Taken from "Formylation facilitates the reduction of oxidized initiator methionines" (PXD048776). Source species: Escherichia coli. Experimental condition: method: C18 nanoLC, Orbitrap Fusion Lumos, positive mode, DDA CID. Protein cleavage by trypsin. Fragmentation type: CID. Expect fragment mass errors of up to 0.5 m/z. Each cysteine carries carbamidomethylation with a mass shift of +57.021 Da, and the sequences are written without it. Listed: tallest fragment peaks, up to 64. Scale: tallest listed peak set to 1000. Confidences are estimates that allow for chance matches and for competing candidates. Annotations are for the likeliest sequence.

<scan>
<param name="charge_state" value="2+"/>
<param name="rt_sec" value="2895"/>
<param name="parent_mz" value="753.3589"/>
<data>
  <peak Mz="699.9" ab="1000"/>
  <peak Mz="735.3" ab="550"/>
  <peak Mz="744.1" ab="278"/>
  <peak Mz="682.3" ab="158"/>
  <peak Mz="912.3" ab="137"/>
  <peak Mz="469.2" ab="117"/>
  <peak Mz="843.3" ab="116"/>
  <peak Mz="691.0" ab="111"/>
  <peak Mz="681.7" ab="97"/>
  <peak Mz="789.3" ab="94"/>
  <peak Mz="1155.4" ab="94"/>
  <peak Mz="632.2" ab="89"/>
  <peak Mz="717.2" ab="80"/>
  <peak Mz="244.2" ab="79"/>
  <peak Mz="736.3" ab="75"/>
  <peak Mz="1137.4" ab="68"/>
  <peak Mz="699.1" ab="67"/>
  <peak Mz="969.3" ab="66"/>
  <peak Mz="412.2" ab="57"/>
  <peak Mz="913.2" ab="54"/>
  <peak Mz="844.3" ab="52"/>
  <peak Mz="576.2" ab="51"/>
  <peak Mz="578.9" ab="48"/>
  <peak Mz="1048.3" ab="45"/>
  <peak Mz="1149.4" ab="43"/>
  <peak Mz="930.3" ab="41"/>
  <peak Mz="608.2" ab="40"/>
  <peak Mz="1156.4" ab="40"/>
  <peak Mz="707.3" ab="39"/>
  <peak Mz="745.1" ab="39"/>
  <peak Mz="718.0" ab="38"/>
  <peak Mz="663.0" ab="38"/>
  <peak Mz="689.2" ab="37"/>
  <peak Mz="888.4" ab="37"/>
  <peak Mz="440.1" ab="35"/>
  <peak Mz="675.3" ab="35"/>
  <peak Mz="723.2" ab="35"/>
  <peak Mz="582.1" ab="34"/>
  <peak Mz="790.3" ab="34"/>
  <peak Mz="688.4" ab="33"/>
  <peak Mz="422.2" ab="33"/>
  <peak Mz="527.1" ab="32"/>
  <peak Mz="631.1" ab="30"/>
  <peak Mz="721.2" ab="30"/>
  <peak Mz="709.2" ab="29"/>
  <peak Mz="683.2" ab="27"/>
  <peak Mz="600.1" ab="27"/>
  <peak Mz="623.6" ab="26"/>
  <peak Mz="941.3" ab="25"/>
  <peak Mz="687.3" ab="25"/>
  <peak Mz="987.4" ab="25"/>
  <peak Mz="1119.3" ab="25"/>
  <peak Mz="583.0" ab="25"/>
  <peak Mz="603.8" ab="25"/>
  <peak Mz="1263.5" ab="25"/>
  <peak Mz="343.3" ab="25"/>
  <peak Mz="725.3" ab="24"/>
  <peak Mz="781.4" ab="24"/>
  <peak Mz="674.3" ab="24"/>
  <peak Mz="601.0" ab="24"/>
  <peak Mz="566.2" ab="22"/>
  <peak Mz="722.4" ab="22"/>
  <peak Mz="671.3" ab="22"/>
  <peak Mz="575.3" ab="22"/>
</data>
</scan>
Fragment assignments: y5 576.2 | y6 675.3 | y7 789.3 | y8 888.4 | y9 1048.3 | y10 1149.4 | y10²⁺ 575.3 | y11²⁺ 603.8 | y12 1263.5 | y12²⁺ 632.2 | b7 717.2 | b9 930.3 | b10 987.4 | b5-H2O 440.1 | b6-H2O 600.1 | b7-H2O 699.1 | b9-H2O 912.3 | b10-H2O 969.3 | a11 1119.3 | precursor-H2O²⁺ 744.1 | b7+i 718.0 | y7+i 790.3
Putative IDs:
- ELGGTCVNVGCVP(+15.99)K (low, 60%)
- another sequence or form (low, 40%)
Observed mass: 1504.703 Da